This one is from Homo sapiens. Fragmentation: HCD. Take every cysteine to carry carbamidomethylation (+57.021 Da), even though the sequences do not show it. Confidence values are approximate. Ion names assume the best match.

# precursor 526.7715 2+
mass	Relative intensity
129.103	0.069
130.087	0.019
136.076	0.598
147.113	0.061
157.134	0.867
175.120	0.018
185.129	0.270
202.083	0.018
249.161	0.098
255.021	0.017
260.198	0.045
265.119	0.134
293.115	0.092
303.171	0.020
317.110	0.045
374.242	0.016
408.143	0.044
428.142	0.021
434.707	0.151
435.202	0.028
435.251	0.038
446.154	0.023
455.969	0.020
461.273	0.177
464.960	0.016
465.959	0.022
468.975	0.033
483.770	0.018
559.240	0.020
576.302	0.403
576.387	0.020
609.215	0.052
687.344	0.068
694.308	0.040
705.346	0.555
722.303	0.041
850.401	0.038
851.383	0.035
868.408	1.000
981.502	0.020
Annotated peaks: 868.408 -> y7, 157.134 -> a2, 136.076 -> Imm-Y, 705.346 -> y6, 576.302 -> y5, 185.129 -> b2, 461.273 -> y4, 434.707 -> y7++, 265.119 -> YE-CO internal, 293.115 -> YE internal, 129.103 -> y1-H2O, 147.113 -> y1, 317.110 -> DSN internal, 260.198 -> y2, 408.143 -> YED internal, 850.401 -> y7-H2O, 851.383 -> y7-NH3, 446.154 -> EDSN internal, 981.502 -> y8, 130.087 -> y1-NH3, 202.083 -> SN internal, 374.242 -> y3
Leading candidate: ALYEDSNIK, 0.99
Modifications: none | Intensity explained: 89% | Protein: IQ domain-containing protein C (IQCC, Q4KMZ1) | Position in protein: 344-352 | Protein's organism: Homo sapiens | Observed mass: 1051.528 Da | Order not shown by the fragments: none